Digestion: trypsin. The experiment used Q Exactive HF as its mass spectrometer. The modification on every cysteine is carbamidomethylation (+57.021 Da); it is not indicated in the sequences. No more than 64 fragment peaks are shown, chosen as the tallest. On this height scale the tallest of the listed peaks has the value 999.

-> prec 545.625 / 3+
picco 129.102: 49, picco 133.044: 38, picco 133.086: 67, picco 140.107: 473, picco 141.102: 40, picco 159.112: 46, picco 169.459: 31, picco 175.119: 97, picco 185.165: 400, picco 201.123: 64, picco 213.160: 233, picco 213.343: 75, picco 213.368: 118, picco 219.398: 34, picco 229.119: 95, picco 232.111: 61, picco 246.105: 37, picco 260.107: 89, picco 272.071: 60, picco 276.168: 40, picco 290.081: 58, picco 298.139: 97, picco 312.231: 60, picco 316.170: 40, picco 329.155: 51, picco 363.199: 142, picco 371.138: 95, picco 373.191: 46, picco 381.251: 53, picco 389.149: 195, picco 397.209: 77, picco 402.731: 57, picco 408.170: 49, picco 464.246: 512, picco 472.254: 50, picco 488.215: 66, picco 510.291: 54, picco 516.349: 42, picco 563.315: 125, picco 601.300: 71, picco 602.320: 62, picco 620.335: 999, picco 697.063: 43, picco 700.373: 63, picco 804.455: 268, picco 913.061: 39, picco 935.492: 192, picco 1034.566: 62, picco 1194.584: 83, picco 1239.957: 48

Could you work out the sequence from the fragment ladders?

The neutral mass calculated from the precursor m/z 545.625 and charge 3+ is 1633.853 Da.

Take water plus a proton (19.018) as the start and read the y series from the C-terminus:
y1 175.119: +156.101 = R
y2 276.168: +101.049 = T
y3 363.199: +87.031 = S
y4 464.246: +101.047 = T
y5 563.315: +99.069 = V
y6 620.335: +57.020 = G
y ion 804.455: +184.120 = a gap that may be A + L/I (this step gives no order)
y ion 935.492: +131.037 = M
y ion 1034.566: +99.074 = V
y ion 1194.584: +160.018 = C(+57.02)
Gap between the last y ion and the whole peptide (MH+): 440.28 = an unread stretch

b series, read from the N-terminus, starting from a proton (1.007):
b2 213.160: +212.153 = a gap that may be L/I + V (this step gives no order)
b3 312.231: +99.071 = V
b5 601.300: +289.069 = a gap that may be C(+57.02) + E (this step gives no order)
b6 700.373: +99.073 = V

Given the precursor mass, the b ion at 312.231 and the y ion at 1194.584 break bonds that are 129.05 apart: E

Partial sequence: <gap 212.153>VECVM<gap 184.120>GVTSTR.

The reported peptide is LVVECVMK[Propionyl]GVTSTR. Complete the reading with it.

212.153 Da is LV, whose residues add up to 212.152.
184.120 Da is K[Propionyl], whose residues add up to 184.121.
The peptide's calculated mass is 1633.853 Da.

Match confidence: 0.90
Peak labels: 133.04 (imm(C(cam))); 175.12 (y1); 185.17 (a2); 201.12 (internal-VT); 213.16 (b2); 229.12 (internal-VE); 232.11 (internal-CV-CO); 260.11 (internal-CV); 272.07 (internal-EC-H2O); 276.17 (y2); 290.08 (internal-EC); 312.23 (b3); 316.17 (internal-MK[Propionyl]); 363.20 (y3); 371.14 (internal-VEC-H2O); 373.19 (internal-MK[Propionyl]G); 389.15 (internal-VEC); 402.73 (y7²⁺); 464.25 (y4); 488.22 (internal-VVEC); 563.32 (y5); 601.30 (b5); 602.32 (y6-H2O); 620.34 (y6); 700.37 (b6); 804.46 (y7); 935.49 (y8); 1034.57 (y9); 1194.58 (y10)